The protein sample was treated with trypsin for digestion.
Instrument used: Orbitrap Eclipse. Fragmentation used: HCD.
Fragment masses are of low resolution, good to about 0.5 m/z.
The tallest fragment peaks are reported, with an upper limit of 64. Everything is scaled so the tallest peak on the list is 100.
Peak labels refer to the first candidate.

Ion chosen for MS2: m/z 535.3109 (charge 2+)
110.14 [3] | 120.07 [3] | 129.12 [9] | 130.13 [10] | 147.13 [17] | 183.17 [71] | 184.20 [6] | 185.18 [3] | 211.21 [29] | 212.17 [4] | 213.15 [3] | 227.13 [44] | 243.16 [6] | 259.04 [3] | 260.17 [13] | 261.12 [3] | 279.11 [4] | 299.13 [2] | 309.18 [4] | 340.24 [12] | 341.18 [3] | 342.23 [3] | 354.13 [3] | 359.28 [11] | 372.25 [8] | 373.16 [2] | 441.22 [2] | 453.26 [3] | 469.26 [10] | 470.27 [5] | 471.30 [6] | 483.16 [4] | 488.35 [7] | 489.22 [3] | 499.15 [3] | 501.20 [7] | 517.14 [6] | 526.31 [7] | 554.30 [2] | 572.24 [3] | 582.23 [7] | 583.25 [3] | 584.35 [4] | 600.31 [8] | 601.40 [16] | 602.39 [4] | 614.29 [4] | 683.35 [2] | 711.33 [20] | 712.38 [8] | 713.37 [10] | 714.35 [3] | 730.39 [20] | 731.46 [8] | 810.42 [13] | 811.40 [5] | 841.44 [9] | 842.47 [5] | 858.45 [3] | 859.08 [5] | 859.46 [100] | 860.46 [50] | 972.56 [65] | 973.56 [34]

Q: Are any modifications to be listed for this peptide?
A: No, there is none to report.

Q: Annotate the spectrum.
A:
y(7): 859.46
a(2): 183.17
y(8): 972.56
y(7) M+1: 860.46
y(8) M+1: 973.56
b(2): 211.21
y(6): 730.39
b(6): 711.33
y(1): 147.13
y(5): 601.40
y(2): 260.17
b(7): 810.42
b(3): 340.24
y(3): 359.28
b(4): 469.26
y(6)-NH3: 713.37
y(1)-NH3: 130.13
y(7)-H2O: 841.44
y(1)-H2O: 129.12
y(6) M+1: 731.46
b(5): 582.23
y(4): 488.35
precursor-H2O++: 526.31
y(4)-NH3: 471.30
y(2)-NH3: 243.16
b(7) M+1: 811.40
y(5) M+1: 602.39
y(5)-NH3: 584.35
y(3)-NH3: 342.23
y(4) M+1: 489.22
b(5) M+1: 583.25
y(6)-NH3 M+1: 714.35
a(6): 683.35
a(5): 554.30
a(4): 441.22

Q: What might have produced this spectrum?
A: PLEELEVLK (99%)

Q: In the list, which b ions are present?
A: b2, b3, b4, b5, b6 and b7.